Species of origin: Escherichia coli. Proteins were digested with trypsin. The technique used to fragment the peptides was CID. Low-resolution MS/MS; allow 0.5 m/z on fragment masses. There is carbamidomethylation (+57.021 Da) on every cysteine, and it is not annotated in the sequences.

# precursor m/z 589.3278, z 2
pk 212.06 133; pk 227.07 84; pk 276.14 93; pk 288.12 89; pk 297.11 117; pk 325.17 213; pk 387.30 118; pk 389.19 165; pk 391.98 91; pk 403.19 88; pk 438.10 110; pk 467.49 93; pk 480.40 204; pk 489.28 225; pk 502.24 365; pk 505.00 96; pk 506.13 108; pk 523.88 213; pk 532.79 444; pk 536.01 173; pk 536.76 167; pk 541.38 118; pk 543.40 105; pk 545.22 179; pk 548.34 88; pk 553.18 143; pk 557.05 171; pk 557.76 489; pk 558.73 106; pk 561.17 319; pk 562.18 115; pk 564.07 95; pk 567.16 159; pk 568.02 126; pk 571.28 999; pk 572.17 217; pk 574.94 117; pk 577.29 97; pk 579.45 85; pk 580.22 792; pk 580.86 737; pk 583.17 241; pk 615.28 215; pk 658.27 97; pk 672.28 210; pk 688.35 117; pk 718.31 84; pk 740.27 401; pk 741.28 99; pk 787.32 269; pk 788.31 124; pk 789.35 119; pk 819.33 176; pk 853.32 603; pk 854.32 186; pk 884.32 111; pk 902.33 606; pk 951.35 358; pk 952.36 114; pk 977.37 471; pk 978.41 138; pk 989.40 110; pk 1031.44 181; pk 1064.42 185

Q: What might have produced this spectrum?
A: ISGTM[Oxidation]GILLEK
ID confidence: 0.99

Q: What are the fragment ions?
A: 276.14 (y2), 389.19 (y3), 502.24 (y4), 615.28 (y5), 672.28 (y6), 819.33 (y7), 977.37 (y9), 489.28 (y9^2+), 1064.42 (y10), 532.79 (y10^2+), 506.13 (b5), 902.33 (b9), 1031.44 (b10), 658.27 (b7-H2O), 884.32 (b9-H2O), 580.22 (precursor-H2O^2+), 978.41 (y9 M+1)